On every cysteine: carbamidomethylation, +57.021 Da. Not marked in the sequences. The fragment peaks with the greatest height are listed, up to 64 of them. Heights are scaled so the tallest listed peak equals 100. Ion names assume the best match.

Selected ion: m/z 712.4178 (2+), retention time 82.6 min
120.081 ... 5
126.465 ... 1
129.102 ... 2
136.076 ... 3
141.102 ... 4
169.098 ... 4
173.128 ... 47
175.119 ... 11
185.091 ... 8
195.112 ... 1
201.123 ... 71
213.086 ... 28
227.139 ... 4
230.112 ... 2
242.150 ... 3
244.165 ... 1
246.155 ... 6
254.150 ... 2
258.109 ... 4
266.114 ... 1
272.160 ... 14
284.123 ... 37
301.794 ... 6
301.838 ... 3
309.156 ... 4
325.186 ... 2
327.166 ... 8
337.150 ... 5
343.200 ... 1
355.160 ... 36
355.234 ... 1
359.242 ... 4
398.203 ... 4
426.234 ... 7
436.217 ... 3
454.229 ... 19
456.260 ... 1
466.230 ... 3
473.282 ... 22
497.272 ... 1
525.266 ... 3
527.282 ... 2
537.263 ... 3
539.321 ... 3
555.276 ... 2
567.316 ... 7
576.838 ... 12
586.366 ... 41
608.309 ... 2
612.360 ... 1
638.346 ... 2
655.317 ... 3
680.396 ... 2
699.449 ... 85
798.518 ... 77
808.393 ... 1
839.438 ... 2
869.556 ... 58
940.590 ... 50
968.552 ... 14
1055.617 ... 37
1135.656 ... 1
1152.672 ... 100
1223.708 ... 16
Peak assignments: 1152.672: y11 | 699.449: y6 | 798.518: y7 | 201.123: b2 | 869.556: y8 | 940.590: y9 | 173.128: a2 | 586.366: y5 | 284.123: internal APD | 1055.617: y10 | 355.160: internal APDA | 213.086: internal PD | 473.282: y4 | 454.229: internal PDAAV | 1223.708: y12 | 272.160: b3 | 576.838: y11 2+ | 175.119: y1 | 185.091: internal PD-CO | 567.316: internal PDAAVL | 246.155: y2 | 359.242: y3 | 141.102: internal AP-CO | 258.109: internal DAA | 169.098: internal AP | 537.263: b6-H2O | 242.150: internal AAV | 466.230: b5-H2O | 254.150: b3-H2O | 555.276: b6 | 527.282: a6 | 244.165: a3 | 612.360: y12 2+ | 456.260: y4-NH3 | 355.234: internal AAVL
Putative peptide: SLAPDAAVLLNLAR, probability 99%
Modifications: none
Calculated mass: 1422.8195 Da
Bond coverage: 12 of 13
From protein: Tetratricopeptide repeat protein 1 (SMACR_08103, A0A8S8ZQF8)
Species: Sordaria macrospora

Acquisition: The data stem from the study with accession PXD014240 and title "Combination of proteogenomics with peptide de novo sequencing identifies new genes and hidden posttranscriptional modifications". The sample analysed here came from Sordaria macrospora. Proteins were subjected to digestion with trypsin.